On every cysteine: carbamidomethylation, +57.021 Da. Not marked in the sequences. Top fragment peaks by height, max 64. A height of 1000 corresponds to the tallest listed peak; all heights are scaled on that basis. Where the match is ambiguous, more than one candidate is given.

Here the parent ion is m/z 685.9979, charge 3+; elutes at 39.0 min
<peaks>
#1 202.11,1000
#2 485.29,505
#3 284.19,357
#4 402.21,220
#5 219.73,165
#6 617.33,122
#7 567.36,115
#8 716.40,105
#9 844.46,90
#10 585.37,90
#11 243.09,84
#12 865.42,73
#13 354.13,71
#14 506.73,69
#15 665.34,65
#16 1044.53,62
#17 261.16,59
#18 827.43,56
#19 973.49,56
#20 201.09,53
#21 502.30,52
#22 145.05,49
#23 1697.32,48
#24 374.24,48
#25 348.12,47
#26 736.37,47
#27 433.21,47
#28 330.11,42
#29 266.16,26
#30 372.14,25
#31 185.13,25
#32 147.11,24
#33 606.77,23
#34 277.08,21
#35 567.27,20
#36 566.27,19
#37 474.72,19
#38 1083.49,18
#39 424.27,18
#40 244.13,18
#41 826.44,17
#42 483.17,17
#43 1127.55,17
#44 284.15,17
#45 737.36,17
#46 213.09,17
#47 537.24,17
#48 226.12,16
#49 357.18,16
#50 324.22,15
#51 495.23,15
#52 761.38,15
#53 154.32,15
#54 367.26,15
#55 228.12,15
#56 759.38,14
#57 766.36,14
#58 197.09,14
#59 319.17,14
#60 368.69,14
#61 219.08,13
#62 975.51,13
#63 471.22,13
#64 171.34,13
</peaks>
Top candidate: KHNDAVAEM(ox)AEQVDQLNK
Confidence: 0.99
PTMs: oxidation on M9
Molecular formula: C84H138N26O32S
Monoisotopic mass: 2054.9691 Da
Error: +1.3 ppm
Cleavages seen: 15 of 17
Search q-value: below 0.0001
Ions assigned: y1 = 147.11, y2-NH3 = 244.13, y2 = 261.16, b2 = 266.16, int AEM(ox)-H2O = 330.11, int AEM(ox) = 348.12, int EQV = 357.18, b7 2+ = 368.69, y3 = 374.24, b8 2+ = 433.21, int QVDQ = 471.22, b4 = 495.23, y4 = 502.30, b9 2+ = 506.73, b5 = 566.27, b11 2+ = 606.77, y5 = 617.33, b6 = 665.34, y6 = 716.40, b7 = 736.37, y13-NH3 2+ = 737.36, y7-H2O = 826.44, y7-NH3 = 827.43, y7 = 844.46, b8 = 865.42, y8 = 973.49, y9 = 1044.53, b10 = 1083.49

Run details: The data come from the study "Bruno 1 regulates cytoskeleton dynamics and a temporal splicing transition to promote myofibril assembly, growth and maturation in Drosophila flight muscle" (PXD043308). The origin of the sample is Drosophila melanogaster. Sample conditions: material: flight muscle. Enzymatic digestion was performed using trypsin. The fragmentation method was HCD, and the measurements were made on Q Exactive HF.